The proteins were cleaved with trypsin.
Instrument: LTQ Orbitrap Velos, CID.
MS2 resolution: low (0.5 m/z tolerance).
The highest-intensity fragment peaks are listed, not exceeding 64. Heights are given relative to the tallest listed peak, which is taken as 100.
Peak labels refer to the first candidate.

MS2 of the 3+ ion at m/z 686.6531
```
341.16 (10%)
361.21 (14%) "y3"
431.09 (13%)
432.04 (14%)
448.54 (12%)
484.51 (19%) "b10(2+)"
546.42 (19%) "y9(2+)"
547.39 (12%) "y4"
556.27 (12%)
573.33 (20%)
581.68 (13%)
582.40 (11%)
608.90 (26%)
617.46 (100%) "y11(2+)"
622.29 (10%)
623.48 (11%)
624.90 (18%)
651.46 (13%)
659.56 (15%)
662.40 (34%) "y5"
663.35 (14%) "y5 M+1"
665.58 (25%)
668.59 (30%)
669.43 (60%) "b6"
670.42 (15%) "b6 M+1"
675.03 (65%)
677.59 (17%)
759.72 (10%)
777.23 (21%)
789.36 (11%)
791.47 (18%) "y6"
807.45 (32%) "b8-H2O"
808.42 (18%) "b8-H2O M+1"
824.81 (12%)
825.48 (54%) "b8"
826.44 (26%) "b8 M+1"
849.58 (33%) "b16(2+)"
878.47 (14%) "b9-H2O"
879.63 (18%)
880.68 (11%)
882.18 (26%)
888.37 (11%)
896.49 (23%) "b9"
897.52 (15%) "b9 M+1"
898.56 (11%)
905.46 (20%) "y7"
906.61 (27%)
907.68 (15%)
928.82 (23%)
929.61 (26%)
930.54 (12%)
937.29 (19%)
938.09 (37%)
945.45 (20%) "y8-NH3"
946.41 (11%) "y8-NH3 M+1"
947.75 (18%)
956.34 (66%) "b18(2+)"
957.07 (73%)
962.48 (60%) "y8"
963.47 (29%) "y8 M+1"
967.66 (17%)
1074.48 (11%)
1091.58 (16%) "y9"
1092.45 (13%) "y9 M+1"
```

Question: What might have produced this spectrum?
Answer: LASSFYGVAAEGNEDWDVK
Probability correct: 99%

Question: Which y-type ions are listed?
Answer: y3, y4, y5, y6, y7, y8, y9 and y11.

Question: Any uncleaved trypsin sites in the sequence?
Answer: Zero.